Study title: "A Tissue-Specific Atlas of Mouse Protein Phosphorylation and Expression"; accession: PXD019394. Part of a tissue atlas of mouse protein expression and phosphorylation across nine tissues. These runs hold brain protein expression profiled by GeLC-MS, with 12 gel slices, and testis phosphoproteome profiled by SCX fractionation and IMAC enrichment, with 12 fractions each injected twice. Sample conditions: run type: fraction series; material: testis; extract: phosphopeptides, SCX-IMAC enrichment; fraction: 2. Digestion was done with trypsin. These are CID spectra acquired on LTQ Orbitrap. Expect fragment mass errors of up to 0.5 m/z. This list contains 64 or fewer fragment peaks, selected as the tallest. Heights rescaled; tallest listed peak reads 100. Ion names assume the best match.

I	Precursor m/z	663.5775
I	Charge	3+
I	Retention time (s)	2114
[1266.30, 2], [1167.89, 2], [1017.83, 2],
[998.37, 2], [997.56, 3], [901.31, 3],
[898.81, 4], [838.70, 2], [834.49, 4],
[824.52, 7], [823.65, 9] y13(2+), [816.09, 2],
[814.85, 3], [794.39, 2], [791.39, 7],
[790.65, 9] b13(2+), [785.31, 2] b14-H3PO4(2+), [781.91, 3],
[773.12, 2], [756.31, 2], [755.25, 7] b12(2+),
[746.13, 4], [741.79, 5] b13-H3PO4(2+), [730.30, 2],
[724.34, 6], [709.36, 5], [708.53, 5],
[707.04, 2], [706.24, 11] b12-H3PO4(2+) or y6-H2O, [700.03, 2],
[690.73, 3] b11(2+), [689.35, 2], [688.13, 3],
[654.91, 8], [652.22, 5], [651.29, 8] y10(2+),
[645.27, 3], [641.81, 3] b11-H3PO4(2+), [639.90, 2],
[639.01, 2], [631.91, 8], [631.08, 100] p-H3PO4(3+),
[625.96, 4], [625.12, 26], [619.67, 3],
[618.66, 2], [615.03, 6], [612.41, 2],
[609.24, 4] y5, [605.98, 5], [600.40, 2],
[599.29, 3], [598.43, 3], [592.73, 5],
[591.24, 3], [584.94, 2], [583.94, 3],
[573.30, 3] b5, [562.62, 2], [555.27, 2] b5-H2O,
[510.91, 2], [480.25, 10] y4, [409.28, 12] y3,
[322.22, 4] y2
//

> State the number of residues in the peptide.
Peptide length = 16 residues.

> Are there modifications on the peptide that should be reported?
Yes. Modification entry: phosphorylation on S7 and phosphorylation on S9.

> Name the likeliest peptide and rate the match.
TLQTEDS(+79.97)NS(+79.97)EDEASFR (confidence 0.98)

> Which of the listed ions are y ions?
y2, y3, y4, y5, y10 and y13.